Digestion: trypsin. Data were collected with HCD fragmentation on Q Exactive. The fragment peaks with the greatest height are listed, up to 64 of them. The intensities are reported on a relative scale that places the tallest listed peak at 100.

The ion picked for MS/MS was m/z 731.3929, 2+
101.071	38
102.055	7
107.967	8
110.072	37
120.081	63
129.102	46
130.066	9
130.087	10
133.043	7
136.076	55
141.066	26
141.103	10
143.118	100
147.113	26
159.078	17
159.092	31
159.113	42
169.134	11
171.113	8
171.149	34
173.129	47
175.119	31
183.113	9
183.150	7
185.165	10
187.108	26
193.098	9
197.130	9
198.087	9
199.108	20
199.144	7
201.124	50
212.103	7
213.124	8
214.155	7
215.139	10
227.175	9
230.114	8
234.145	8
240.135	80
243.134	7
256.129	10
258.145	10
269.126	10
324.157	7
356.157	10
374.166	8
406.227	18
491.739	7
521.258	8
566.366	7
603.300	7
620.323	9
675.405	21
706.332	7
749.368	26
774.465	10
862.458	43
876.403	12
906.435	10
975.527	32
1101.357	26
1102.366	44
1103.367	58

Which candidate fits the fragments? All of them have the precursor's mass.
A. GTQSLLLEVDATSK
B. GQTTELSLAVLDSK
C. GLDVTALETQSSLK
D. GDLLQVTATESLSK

GTQSLLLEVDATSK, labeled A. Count the b and y ions that match: 10 for A, 2 for B, 2 for C and 2 for D.

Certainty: near certain
Identified fragments: imm Q at 101.071, imm E at 102.055, y(1)-H2O at 129.102, y(1)-NH3 at 130.087, b(2)-H2O at 141.066, y(1) at 147.113, b(2) at 159.078, y(2) at 234.145, b(3)-H2O at 269.126, b(4)-H2O at 356.157, b(4) at 374.166, y(4) at 406.227, y(5) at 521.258, y(6)-NH3 at 603.300, y(6) at 620.323, y(7) at 749.368, y(8) at 862.458, y(9) at 975.527